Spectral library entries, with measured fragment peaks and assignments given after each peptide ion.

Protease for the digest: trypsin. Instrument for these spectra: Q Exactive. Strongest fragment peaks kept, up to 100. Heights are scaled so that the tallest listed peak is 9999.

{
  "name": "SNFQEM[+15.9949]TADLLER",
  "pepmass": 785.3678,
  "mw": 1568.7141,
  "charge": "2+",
  "data": [[202.082, 9999, "b2"], [1029.523, 9164, "y9-CH4SO"], [1093.519, 7044, "y9"], [817.441, 6512, "y7"], [900.480, 5596, "y8-CH4SO"], [175.119, 5245, "y1"], [530.330, 4858, "y4"], [964.479, 4395, "y8"], [716.395, 4155, "y6"], [1157.581, 3417, "y10-CH4SO"], [349.151, 3301, "b3"], [645.356, 3243, "y5"], [276.134, 3231, "internal-FQ"], [304.160, 2807, "y2"], [1221.571, 1900, "y10"], [417.245, 1865, "y3"], [1140.560, 1047], [136.076, 1029], [304.130, 1028], [165.103, 949], [1011.516, 931], [332.123, 928, "b3-NH3"], [1075.505, 512, "y9-H2O"], [602.288, 463, "y10-H2O++"]]
}
Probability: 99%